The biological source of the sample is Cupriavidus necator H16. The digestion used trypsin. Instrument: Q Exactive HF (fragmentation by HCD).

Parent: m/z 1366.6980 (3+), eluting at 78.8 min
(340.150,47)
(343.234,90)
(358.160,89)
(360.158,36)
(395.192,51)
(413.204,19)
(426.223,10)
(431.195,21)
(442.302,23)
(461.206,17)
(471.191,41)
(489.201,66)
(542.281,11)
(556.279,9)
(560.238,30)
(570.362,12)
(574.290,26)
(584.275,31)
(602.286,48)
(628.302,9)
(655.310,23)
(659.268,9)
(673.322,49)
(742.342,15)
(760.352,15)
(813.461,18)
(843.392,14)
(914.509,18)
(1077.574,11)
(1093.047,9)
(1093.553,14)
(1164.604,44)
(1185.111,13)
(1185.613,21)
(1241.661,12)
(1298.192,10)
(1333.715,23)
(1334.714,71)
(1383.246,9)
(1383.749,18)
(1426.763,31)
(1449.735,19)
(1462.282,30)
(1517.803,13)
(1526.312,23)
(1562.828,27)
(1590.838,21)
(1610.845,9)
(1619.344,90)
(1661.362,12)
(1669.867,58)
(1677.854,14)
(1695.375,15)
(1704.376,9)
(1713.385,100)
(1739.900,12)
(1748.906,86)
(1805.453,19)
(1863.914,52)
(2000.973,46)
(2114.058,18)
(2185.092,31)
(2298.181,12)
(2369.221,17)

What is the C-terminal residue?
That is lysine (K).

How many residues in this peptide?
39 amino acid residues.

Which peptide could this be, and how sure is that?
ELDMLASTGEQASVALLAIALHGEDIDAVSYTGWQVPVK
Match confidence: 99%
Runners-up: -

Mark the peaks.
340.150 is b3-H2O; 343.234 is y3; 358.160 is b3; 360.158 is internal LDM; 431.195 is internal DMLA; 442.302 is y4; 461.206 is a4; 471.191 is b4-H2O; 489.201 is b4; 570.362 is y5; 574.290 is y10-NH3^2; 584.275 is b5-H2O; 602.286 is b5; 655.310 is b6-H2O; 673.322 is b6; 742.342 is b7-H2O; 760.352 is b7; 813.461 is y7; 843.392 is b8-H2O; 914.509 is y8; 1077.574 is y9; 1093.047 is y20^2; 1093.553 is y20^2 M+1; 1164.604 is y10; 1185.111 is y22^2; 1185.613 is y22^2 M+1; 1241.661 is y23^2; 1298.192 is y24^2; 1333.715 is y25^2; 1334.714 is y12; 1383.246 is y26^2; 1383.749 is y26^2 M+1; 1426.763 is y27^2; 1449.735 is y13; 1462.282 is y28^2; 1517.803 is y29-NH3^2; 1526.312 is y29^2; 1562.828 is y14; 1590.838 is y30^2; 1619.344 is y31^2; 1661.362 is y32-NH3^2; 1669.867 is y32^2; 1677.854 is y15; 1704.376 is y33-H2O^2; 1713.385 is y33^2; 1739.900 is y34-H2O^2; 1748.906 is y34^2; 1805.453 is y35^2; 1863.914 is y17; 2000.973 is y18; 2114.058 is y19; 2185.092 is y20; 2298.181 is y21; 2369.221 is y22